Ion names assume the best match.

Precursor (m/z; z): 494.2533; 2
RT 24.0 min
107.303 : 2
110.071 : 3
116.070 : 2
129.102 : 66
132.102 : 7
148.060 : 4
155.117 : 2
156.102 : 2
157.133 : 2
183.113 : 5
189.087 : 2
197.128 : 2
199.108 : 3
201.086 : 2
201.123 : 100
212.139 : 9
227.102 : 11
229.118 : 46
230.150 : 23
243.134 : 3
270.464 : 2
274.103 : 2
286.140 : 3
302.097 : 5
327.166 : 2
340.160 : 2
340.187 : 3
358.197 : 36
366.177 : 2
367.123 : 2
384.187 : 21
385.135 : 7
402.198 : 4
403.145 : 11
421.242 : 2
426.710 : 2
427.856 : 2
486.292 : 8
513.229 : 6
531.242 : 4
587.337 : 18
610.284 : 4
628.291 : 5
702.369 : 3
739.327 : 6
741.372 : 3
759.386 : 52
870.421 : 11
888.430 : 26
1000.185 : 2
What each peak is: {"132.102": "y1 +L", "358.197": "y3 +PE", "486.292": "y4 +K", "587.337": "y5 +T", "702.369": "y6 +D", "759.386": "y7 +G", "888.430": "y8 +E", "229.118": "b2 +VE", "286.140": "b3 +G", "243.134": "y2-H2O", "340.187": "y3-H2O", "741.372": "y7-H2O", "870.421": "y8-H2O", "201.123": "a2", "199.108": "internal PE-CO", "212.139": "internal TK-H2O", "227.102": "internal PE", "230.150": "internal TK", "274.103": "internal GDT", "302.097": "internal EGD", "402.198": "internal GDTK", "403.145": "internal EGDT"}
Top hit: VEGDTKPEL (very strong, 99%)
Modified residues: none
Error: +0.0 ppm
Share of listed intensity explained: 70%
Precursor neutral mass: 986.492 Da
Order not shown by the fragments: P7-E8

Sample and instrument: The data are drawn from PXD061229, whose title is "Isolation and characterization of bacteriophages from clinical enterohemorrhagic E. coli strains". Sample details: organism: Escherichia phage; strain: phi345; material: CsCl-purified phage particles; shiga toxin gene: stx2a present. Digested with trypsin. Data were collected with HCD fragmentation on Orbitrap Fusion Lumos.